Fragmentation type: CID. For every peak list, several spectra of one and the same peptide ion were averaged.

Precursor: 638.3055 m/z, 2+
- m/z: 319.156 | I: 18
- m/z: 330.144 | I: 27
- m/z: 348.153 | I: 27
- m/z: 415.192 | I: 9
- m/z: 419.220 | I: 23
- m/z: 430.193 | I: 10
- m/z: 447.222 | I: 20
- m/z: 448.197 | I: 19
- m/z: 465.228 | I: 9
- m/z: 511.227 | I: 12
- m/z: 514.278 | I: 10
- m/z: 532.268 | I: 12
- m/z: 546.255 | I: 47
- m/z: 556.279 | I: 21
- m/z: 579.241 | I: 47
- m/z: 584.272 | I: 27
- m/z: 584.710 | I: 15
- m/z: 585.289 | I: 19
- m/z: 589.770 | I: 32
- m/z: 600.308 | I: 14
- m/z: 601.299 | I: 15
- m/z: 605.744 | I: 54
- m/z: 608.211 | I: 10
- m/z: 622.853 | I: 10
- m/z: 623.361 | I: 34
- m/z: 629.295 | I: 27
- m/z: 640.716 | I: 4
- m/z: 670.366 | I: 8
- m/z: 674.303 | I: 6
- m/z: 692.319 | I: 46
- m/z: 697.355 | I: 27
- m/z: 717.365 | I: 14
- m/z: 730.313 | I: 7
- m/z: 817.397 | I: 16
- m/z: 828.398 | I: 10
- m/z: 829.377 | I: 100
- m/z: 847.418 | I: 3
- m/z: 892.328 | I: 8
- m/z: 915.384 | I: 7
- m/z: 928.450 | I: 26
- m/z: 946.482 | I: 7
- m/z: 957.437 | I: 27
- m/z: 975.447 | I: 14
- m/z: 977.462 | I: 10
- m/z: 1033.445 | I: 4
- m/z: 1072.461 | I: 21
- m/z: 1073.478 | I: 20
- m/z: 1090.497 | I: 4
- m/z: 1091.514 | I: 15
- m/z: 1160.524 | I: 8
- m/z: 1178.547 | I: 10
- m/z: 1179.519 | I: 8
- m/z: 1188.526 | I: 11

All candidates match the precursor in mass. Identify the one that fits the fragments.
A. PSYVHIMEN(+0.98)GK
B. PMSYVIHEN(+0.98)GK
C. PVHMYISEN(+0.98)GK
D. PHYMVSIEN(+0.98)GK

A, i.e. PSYVHIMEN(+0.98)GK. A count of matched b and y ions gives 18 for A, 7 for B, 8 for C and 7 for D.

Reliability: near certain, 99%
Peak annotations: y7 (829.377), y9 2+ (546.255), y5 (579.241), y6 (692.319), y10 2+ (589.770), b3 (348.153), b6 (697.355), b5 (584.272), prec-H2O 2+ (629.295), b8 (957.437), b3-H2O (330.144), y8 (928.450), a4 (419.220), a5 (556.279), b9 (1072.461), b4 (447.222), y9-H2O (1073.478), y4 (448.197), y3 (319.156), y9 (1091.514), internal HIME (511.227), b7 (828.398), y10 (1178.547), y4-H2O (430.193), y7 2+ (415.192), y10-H2O (1160.524), y6-H2O (674.303)